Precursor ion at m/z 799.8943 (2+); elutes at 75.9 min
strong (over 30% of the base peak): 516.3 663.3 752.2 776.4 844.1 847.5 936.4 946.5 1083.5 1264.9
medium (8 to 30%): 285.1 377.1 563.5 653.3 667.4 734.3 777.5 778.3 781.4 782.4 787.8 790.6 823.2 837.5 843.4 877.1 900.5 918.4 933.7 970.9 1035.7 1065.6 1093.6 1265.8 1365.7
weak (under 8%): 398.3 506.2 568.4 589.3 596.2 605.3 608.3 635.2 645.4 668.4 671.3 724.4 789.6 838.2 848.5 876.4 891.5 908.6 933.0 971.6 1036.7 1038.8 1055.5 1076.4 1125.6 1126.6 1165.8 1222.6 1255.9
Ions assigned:
m/z 516.3: y5
m/z 663.3: y6 +F
m/z 776.4: y7 +L
m/z 847.5: y8 +A
m/z 946.5: y9 +V
m/z 1093.6: y10 +F
m/z 1222.6: y11 +E
m/z 377.1: b4
m/z 506.2: b5 +E
m/z 653.3: b6 +F
m/z 752.2: b7 +V
m/z 823.2: b8 +A
m/z 936.4: b9 +L
m/z 1083.5: b10 +F
m/z 1365.7: b13 +PNA
m/z 645.4: y6-H2O
m/z 635.2: b6-H2O
m/z 734.3: b7-H2O
m/z 918.4: b9-H2O
m/z 1065.6: b10-H2O
m/z 724.4: a7
m/z 1055.5: a10
m/z 777.5: y7 M+1
m/z 848.5: y8 M+1
Peptide call: FGGDEFVALFPNASK
Est. probability: 99%
Close rivals: none close
Monoisotopic mass: 1597.7777 Da | Share of listed intensity explained: 61% | Observed mass: 1597.774 Da | Order not shown by the fragments: F1-D4, P11-A13, S14-K15

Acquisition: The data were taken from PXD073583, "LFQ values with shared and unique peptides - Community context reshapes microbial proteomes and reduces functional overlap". Synthetic consortia of gut-derived bacteria were grown as single cultures, pairwise cultures and four-member communities in YCFA medium with wheat straw fiber or fructose as the carbon source. Proteomes of cell pellets and supernatants were profiled to test how community partners, versus carbon source, shape each species' protein abundance and functional overlap. Experimental condition: medium: YCFA medium. The protease used was trypsin. Precursors were fragmented using CID. The fragment scans are low resolution (about ±0.5 m/z).